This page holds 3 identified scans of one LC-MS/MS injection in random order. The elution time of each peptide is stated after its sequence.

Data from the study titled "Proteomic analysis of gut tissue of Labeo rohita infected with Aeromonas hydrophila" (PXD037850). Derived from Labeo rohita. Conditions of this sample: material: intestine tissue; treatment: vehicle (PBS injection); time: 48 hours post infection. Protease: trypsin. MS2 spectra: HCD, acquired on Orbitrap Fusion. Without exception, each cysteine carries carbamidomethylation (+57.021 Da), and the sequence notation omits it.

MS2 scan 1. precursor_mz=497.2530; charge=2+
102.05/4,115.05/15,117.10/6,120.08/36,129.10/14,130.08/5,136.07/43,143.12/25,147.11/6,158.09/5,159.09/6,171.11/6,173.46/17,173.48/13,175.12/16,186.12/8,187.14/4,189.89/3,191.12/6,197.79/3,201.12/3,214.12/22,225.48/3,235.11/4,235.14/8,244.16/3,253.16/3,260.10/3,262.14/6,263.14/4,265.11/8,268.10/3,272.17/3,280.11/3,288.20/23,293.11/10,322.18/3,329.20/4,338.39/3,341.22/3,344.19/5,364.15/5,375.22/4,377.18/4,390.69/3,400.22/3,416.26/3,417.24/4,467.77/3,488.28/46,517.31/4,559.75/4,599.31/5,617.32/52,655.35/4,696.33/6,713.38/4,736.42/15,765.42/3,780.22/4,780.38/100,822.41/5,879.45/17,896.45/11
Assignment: [Carbamyl]-AVYEAELR [high, 85%]
Matched peaks:
102.05/4 [E immonium],115.05/15 [b(1)],117.10/6 [unknown],120.08/36 [unknown],129.10/14 [unknown],130.08/5 [unknown],136.07/43 [Y immonium],143.12/25 [unknown],147.11/6 [unknown],158.09/5 [y(1)-NH3],159.09/6 [unknown],171.11/6 [unknown],173.46/17 [unknown],173.48/13 [unknown],175.12/16 [y(1)],186.12/8 [a(2)],187.14/4 [unknown],189.89/3 [unknown],191.12/6 [unknown],197.79/3 [unknown],201.12/3 [unknown],214.12/22 [b(2)],225.48/3 [unknown],235.11/4 [unknown],235.14/8 [VY-CO internal],244.16/3 [unknown],253.16/3 [unknown],260.10/3 [unknown],262.14/6 [unknown],263.14/4 [VY internal],265.11/8 [YE-CO internal],268.10/3 [unknown],272.17/3 [unknown],280.11/3 [unknown],288.20/23 [y(2)],293.11/10 [YE internal],322.18/3 [unknown],329.20/4 [unknown],338.39/3 [unknown],341.22/3 [unknown],344.19/5 [unknown],364.15/5 [YEA internal],375.22/4 [unknown],377.18/4 [b(3)],390.69/3 [y(6) 2+],400.22/3 [unknown],416.26/3 [unknown],417.24/4 [y(3)],467.77/3 [unknown],488.28/46 [y(4)],517.31/4 [unknown],559.75/4 [unknown],599.31/5 [y(5)-H2O],617.32/52 [y(5)],655.35/4 [unknown],696.33/6 [unknown],713.38/4 [unknown],736.42/15 [unknown],765.42/3 [unknown],780.22/4 [unknown],780.38/100 [y(6)],822.41/5 [unknown],879.45/17 [y(7)],896.45/11 [unknown]
RT (min): 65.4

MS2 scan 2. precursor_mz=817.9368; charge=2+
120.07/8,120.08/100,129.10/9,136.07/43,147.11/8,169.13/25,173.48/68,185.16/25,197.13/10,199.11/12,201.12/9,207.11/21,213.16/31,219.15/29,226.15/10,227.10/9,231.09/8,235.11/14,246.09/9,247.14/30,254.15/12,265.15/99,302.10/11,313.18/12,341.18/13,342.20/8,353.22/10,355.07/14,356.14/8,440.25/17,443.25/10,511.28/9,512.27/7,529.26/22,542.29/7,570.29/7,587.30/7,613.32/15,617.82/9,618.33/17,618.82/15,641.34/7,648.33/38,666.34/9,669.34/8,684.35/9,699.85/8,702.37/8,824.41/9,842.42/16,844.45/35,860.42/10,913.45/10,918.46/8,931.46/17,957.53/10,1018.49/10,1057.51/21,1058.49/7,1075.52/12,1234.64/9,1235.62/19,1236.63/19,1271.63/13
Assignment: LVETSTASAASGPVVFV [very high, 99%]
Matched peaks:
120.07/8 [unknown],120.08/100 [F immonium],129.10/9 [unknown],136.07/43 [unknown],147.11/8 [unknown],169.13/25 [unknown],173.48/68 [unknown],185.16/25 [a(2)],197.13/10 [unknown],199.11/12 [unknown],201.12/9 [unknown],207.11/21 [unknown],213.16/31 [b(2)],219.15/29 [unknown],226.15/10 [unknown],227.10/9 [unknown],231.09/8 [unknown],235.11/14 [unknown],246.09/9 [unknown],247.14/30 [y(2)-H2O],254.15/12 [GPV internal],265.15/99 [y(2)],302.10/11 [unknown],313.18/12 [unknown],341.18/13 [SGPV internal],342.20/8 [b(3)],353.22/10 [GPVV internal],355.07/14 [unknown],356.14/8 [unknown],440.25/17 [unknown],443.25/10 [b(4)],511.28/9 [unknown],512.27/7 [b(5)-H2O],529.26/22 [unknown],542.29/7 [unknown],570.29/7 [unknown],587.30/7 [unknown],613.32/15 [b(6)-H2O],617.82/9 [unknown],618.33/17 [unknown],618.82/15 [unknown],641.34/7 [unknown],648.33/38 [unknown],666.34/9 [unknown],669.34/8 [unknown],684.35/9 [b(7)-H2O],699.85/8 [unknown],702.37/8 [b(7)],824.41/9 [unknown],842.42/16 [b(9)-H2O],844.45/35 [unknown],860.42/10 [b(9)],913.45/10 [b(10)-H2O],918.46/8 [unknown],931.46/17 [b(10)],957.53/10 [unknown],1018.49/10 [b(11)],1057.51/21 [b(12)-H2O],1058.49/7 [unknown],1075.52/12 [b(12)],1234.64/9 [unknown],1235.62/19 [unknown],1236.63/19 [unknown],1271.63/13 [b(14)]
RT (min): 85.8

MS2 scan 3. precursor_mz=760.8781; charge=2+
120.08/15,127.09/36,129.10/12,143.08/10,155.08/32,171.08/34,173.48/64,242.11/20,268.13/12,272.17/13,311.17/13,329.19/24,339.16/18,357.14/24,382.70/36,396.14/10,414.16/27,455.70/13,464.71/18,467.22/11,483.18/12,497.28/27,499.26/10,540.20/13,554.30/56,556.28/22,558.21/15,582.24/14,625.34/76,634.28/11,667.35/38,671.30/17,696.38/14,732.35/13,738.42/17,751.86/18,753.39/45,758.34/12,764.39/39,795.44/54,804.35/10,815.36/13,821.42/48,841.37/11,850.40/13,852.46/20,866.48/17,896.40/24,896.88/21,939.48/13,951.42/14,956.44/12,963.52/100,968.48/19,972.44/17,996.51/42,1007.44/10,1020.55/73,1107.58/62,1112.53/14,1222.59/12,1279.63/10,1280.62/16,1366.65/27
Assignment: GPSGDSGPAGIAGPAGPR [very high, 99%]
Matched peaks:
120.08/15 [unknown],127.09/36 [a(2)],129.10/12 [unknown],143.08/10 [unknown],155.08/32 [b(2)],171.08/34 [unknown],173.48/64 [unknown],242.11/20 [b(3)],268.13/12 [unknown],272.17/13 [y(2)],311.17/13 [unknown],329.19/24 [y(3)],339.16/18 [unknown],357.14/24 [PSGD internal],382.70/36 [unknown],396.14/10 [b(5)-H2O],414.16/27 [b(5)],455.70/13 [unknown],464.71/18 [unknown],467.22/11 [unknown],483.18/12 [b(6)-H2O],497.28/27 [y(5)],499.26/10 [unknown],540.20/13 [b(7)-H2O],554.30/56 [y(6)],556.28/22 [unknown],558.21/15 [b(7)],582.24/14 [unknown],625.34/76 [y(7)],634.28/11 [unknown],667.35/38 [unknown],671.30/17 [unknown],696.38/14 [unknown],732.35/13 [y(17) 2+],738.42/17 [y(8)],751.86/18 [prec-H2O 2+],753.39/45 [unknown],758.34/12 [unknown],764.39/39 [unknown],795.44/54 [y(9)],804.35/10 [unknown],815.36/13 [unknown],821.42/48 [unknown],841.37/11 [unknown],850.40/13 [unknown],852.46/20 [unknown],866.48/17 [y(10)],896.40/24 [b(11)],896.88/21 [unknown],939.48/13 [unknown],951.42/14 [unknown],956.44/12 [unknown],963.52/100 [y(11)],968.48/19 [unknown],972.44/17 [unknown],996.51/42 [unknown],1007.44/10 [unknown],1020.55/73 [y(12)],1107.58/62 [y(13)],1112.53/14 [unknown],1222.59/12 [y(14)],1279.63/10 [y(15)],1280.62/16 [unknown],1366.65/27 [y(16)]
RT (min): 43.2